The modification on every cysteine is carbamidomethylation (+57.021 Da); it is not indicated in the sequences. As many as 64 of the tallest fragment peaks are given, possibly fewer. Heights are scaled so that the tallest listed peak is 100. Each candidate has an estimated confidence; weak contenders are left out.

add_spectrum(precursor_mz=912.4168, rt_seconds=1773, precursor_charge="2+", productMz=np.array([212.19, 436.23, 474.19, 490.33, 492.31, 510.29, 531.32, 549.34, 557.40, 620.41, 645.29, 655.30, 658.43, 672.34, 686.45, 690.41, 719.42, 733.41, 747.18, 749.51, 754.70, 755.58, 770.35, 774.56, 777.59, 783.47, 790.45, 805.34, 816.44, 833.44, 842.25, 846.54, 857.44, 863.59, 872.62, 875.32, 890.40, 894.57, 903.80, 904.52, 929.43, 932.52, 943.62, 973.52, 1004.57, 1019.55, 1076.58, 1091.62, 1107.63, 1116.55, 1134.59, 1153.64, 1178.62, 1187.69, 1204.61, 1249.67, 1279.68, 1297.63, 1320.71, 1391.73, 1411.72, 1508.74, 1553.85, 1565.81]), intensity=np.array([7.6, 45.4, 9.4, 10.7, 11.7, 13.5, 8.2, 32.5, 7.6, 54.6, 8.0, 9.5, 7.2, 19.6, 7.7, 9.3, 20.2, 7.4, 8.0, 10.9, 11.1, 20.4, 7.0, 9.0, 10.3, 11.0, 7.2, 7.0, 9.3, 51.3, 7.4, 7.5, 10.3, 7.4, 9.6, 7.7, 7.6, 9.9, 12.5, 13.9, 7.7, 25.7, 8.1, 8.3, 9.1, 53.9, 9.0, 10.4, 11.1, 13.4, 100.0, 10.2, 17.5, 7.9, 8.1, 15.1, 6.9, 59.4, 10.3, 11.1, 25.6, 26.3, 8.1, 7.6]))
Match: GGGGSPNYDSVNVALCEK
Conf.: 0.99
Modifications: only the fixed ones; Formula: C75H118N22O29S; Theoretical neutral mass: 1822.8156 Da; Mass error: +1.9 ppm; Bonds covered: 11 of 17; Order not fixed by the main ion series: G1-S5, C16-K18
Explained peaks: {"436.23": "y3", "549.34": "y4", "620.41": "y5", "719.42": "y6", "833.44": "y7", "932.52": "y8", "1019.55": "y9", "1134.59": "y10", "1297.63": "y11", "1411.72": "y12", "1508.74": "y13", "690.41": "b8", "805.34": "b9", "1204.61": "b13", "531.32": "y4-18", "816.44": "y7-17", "1116.55": "y10-18", "1279.68": "y11-18", "846.54": "y16-18^2", "212.19": "b4-17", "672.34": "b8-18", "875.32": "b10-17", "973.52": "b11-18", "1187.69": "b13-17", "510.29": "b7-17 or y9^2"}

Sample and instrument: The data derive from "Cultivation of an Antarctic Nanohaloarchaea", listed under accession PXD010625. Experimental condition: run type: fraction series; organism: Candidatus Nanohaloarchaeum antarcticus with Halorubrum lacusprofundi (enrichment co-culture); material: cells (whole cell protein extract); extract: SDS-PAGE gel slice, in-gel trypsin digest; fraction: gel slice below 52 kDa. The digestion used trypsin. The spectra were recorded on Orbitrap Fusion Lumos. Low-resolution MS/MS; allow 0.5 m/z on fragment masses.